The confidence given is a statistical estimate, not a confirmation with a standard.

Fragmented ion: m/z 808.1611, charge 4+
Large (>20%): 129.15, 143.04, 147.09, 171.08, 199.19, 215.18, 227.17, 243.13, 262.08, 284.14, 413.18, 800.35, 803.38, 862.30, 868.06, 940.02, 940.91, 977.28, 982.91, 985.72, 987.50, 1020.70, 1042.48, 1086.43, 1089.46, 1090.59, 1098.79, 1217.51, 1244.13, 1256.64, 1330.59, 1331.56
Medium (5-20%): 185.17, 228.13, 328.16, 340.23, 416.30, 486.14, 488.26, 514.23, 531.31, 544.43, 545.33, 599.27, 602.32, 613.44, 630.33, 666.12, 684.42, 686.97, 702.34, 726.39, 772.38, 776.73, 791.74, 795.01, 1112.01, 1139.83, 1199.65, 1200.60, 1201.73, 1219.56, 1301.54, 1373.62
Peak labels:
y1: 147.09
y4: 416.30
y5: 544.43
y7: 772.38
y10: 1089.46
y10(2+): 545.33
y11: 1217.51
y12: 1330.59
y22(2+): 1244.13
y23(3+): 868.06
y25(3+): 940.02
y26(3+): 982.91
y27(3+): 1020.70
b2: 171.08
b3: 284.14
b4: 413.18
b12: 1301.54
y11-H2O: 1199.65
a2: 143.04
y12+i: 1331.56
Leading candidate: AVIESENSAERDQLLEN(deam)LQEGMEVKGIVK, 50%; AVIESENSAERDQ(deam)LLENLQEGMEVKGIVK, 20%; AVIESENSAERDQLLENLQ(deam)EGMEVKGIVK, 5%; none of these, 25%
The site of the modification is ambiguous.

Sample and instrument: Proteolytic enzyme: trypsin. Precursors were fragmented using HCD; instrument: Orbitrap Fusion. Expect fragment mass errors of up to 0.5 m/z.